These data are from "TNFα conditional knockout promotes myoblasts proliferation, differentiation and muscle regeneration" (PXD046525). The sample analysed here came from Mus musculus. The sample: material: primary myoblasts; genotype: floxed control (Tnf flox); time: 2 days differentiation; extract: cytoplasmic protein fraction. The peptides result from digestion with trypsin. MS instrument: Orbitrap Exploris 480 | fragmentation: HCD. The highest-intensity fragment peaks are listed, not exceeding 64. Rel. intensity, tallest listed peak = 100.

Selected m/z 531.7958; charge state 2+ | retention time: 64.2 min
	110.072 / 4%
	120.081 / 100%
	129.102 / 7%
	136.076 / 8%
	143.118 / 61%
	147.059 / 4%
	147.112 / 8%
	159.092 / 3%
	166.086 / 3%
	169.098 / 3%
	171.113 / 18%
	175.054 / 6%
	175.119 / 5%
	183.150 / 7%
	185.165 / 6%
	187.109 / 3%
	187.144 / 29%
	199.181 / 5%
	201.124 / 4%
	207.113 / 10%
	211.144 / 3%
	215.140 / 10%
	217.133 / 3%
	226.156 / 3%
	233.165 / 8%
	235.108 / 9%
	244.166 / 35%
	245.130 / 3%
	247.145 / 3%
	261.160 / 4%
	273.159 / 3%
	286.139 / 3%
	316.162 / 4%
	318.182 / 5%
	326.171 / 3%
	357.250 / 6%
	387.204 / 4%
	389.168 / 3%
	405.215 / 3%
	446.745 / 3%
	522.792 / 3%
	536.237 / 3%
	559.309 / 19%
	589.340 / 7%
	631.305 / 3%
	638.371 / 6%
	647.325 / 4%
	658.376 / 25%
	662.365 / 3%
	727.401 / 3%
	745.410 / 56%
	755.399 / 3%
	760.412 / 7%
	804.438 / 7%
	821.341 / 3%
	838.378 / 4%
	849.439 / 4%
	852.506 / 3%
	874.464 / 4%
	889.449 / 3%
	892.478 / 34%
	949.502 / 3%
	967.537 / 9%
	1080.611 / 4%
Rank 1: GLFSVSDLPK, probability 99%
Molecular formula: C49H79N11O15 | Theoretical neutral mass: 1061.5757 Da | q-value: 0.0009 | Source protein: Acidic leucine-rich nuclear phosphoprotein 32 family member B (Anp32b, Q9EST5) | Specificity: one end was not made by the enzyme | Stretches of unproven order: G1-L2, S6-D7
Ions assigned:
mz,ion
147.112,y1
244.166,y2
357.250,y3
559.309,y5
658.376,y6
745.410,y7
892.478,y8
446.745,y8 2+
171.113,b2
318.182,b3
405.215,b4
129.102,y1-H2O
226.156,y2-H2O
727.401,y7-H2O
874.464,y8-H2O
387.204,b4-H2O
143.118,a2
522.792,parent-H2O 2+
169.098,int SV-H2O
183.150,int LP-CO
187.109,int SV
207.113,int FS-CO
211.144,int LP
233.165,int LF-CO
235.108,int FS
261.160,int LF
326.171,int DLP
389.168,int SVSD
120.081,immonium F